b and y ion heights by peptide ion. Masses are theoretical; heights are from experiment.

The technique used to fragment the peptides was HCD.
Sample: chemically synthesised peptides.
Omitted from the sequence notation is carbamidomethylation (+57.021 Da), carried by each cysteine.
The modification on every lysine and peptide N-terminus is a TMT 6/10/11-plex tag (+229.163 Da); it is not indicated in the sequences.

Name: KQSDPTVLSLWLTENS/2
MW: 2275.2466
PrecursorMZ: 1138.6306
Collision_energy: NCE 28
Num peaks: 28
220.09 5 y2
349.14 3 y3
450.18 9 y4
563.27 12 y5
587.43 6 b1
664.40 20 b8^2
707.92 33 b9^2
715.49 3 b2
749.35 15 y6
764.46 83 b10^2
802.52 3 b3
857.50 100 b11^2
862.43 2 y7
914.04 82 b12^2
917.55 60 b4
949.46 2 y8
964.57 35 b13^2
1029.09 29 b14^2
1062.55 3 y9
1086.11 31 b15^2
1115.65 5 b6
1214.71 15 b7
1327.80 14 b8
1359.72 7 y12
1414.83 7 b9
1527.91 13 b10
1713.99 5 b11
1827.08 1 b12

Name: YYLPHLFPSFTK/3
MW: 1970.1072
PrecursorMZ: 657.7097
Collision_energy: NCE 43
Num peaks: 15
376.28 13 y1
393.23 10 b1
404.74 2 y5^2
452.25 16 b5^2
477.32 12 y2
508.79 1 b6^2
556.30 41 b2
624.39 9 y3
669.38 100 b3
711.42 13 y4
766.43 8 b4
808.48 23 y5
903.49 5 b5
955.55 6 y6
1068.63 1 y7

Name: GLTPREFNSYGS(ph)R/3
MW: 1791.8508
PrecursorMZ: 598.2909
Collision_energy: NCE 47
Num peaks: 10
175.12 78 y1
287.19 46 b1
377.74 16 b5^2
400.28 100 b2
442.26 9 b6^2
501.32 90 b3
515.80 8 b7^2
572.82 17 b8^2
598.38 22 b4
616.34 8 b9^2

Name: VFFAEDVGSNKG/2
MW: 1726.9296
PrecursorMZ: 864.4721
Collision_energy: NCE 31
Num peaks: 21
329.24 100 b1
433.30 15 y2
476.31 63 b2
547.34 18 y3
623.38 42 b3
634.37 14 y4
691.39 54 y5
694.41 30 b4
790.46 77 y6
823.46 25 b5
826.96 35 b11^2
905.49 33 y7
938.48 73 b6
1034.53 26 y8
1037.55 24 b7
1094.57 6 b8
1105.57 34 y9
1181.60 4 b9
1252.64 29 y10
1295.65 4 b10
1399.71 47 y11

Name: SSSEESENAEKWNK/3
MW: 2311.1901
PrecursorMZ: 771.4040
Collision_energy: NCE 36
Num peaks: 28
317.20 54 b1
376.28 77 y1
404.23 31 b2
490.32 92 y2
517.33 92 y4^2
581.85 23 y5^2
617.37 38 y6^2
620.31 62 b4
674.39 54 y7^2
676.40 100 y3
738.91 15 y8^2
749.35 77 b5
782.43 46 y9^2
818.91 69 b11^2
836.38 31 b6
846.95 23 y10^2
911.47 15 y11^2
911.95 38 b12^2
954.99 31 y12^2
965.43 54 b7
968.97 31 b13^2
998.50 31 y13^2
1033.66 23 y4
1150.51 31 b9
1162.70 15 y5
1233.74 15 y6
1279.55 46 b10
1347.78 8 y7

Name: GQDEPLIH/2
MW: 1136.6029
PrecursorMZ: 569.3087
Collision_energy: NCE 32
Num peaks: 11
156.08 100 y1
269.16 21 y2
382.24 1 y3
415.25 2 b2
479.30 6 y4
530.28 22 b3
608.34 2 y5
659.32 42 b4
756.37 6 b5
869.46 61 b6
982.54 40 b7

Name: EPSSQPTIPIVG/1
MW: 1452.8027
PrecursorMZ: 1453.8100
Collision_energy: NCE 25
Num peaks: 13
359.21 5 b1
385.24 3 y4
543.30 2 b3
630.33 3 b4
696.43 5 y7
758.39 34 b5
855.44 1 b6
956.49 12 b7
1069.57 100 b8
1095.60 9 y11
1166.63 1 b9
1279.71 8 b10
1378.78 14 b11

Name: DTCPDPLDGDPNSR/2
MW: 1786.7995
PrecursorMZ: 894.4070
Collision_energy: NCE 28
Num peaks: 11
175.12 2 y1
345.20 9 b1
446.24 4 b2
473.25 100 y4
606.28 9 b3
645.30 20 y6
818.36 42 b5
970.46 25 y9
1143.52 9 b8
1182.54 2 y11
1315.57 12 b10

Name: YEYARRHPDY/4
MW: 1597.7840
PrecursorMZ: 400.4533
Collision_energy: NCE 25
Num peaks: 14
182.08 11 y1
297.11 2 y2
356.86 1 b6^3
359.85 2 y8^3
393.23 20 b1
394.16 7 y3
402.55 16 b7^3
434.90 2 b8^3
457.73 9 y7^2
473.24 100 b9^3
522.28 6 b2
534.79 8 b6^2
539.26 13 y8^2
603.79 1 y9^2

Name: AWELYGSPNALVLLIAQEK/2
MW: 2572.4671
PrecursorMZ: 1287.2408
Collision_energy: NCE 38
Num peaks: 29
301.21 34 b1
376.28 39 y1
487.29 27 b2
505.32 19 y2
616.33 100 b3
633.38 26 y3
704.41 50 y4
729.41 62 b4
817.50 27 y5
892.48 40 b5
930.58 23 y6
949.50 36 b6
1036.53 55 b7
1043.67 24 y7
1142.73 14 y8
1247.63 9 b9
1255.82 6 y9
1318.66 15 b10
1326.86 4 y10
1431.75 12 b11
1440.90 1 y11
1530.82 10 b12
1537.95 16 y12
1624.98 2 y13
1643.90 5 b13
1682.01 6 y14
1756.98 4 b14
1845.07 3 y15
1958.15 1 y16

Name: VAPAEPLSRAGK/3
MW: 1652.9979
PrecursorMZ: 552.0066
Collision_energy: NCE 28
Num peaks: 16
329.24 26 b1
330.72 2 y4^2
376.28 6 y1
400.28 27 b2
433.30 11 y2
479.31 100 y7^2
504.33 19 y3
568.37 10 b4
575.84 6 b9^2
627.87 45 y10^2
663.39 46 y11^2
697.41 59 b5
907.55 2 b7
957.60 4 y7
1254.74 4 y10
1325.77 2 y11

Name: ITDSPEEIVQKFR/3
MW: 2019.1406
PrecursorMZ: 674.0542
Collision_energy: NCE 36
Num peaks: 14
175.12 31 y1
343.25 30 b1
453.79 10 y5^2
510.33 25 y6^2
559.33 67 b3
574.85 25 y7^2
646.36 38 b4
731.42 100 y10^2
807.50 17 y4
839.45 47 y12^2
872.46 24 b6
906.57 14 y5
923.52 20 b12^2
1001.50 31 b7

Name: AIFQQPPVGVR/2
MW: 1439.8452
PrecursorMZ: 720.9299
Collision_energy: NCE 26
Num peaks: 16
175.12 30 y1
301.21 55 b1
331.21 11 y3
414.29 53 b2
527.33 6 y5
561.36 25 b3
624.38 75 y6
689.42 34 b4
752.44 22 y7
817.48 100 b5
880.50 25 y8
1027.57 56 y9
1110.65 17 b8
1140.65 36 y10
1167.67 5 b9
1266.74 16 b10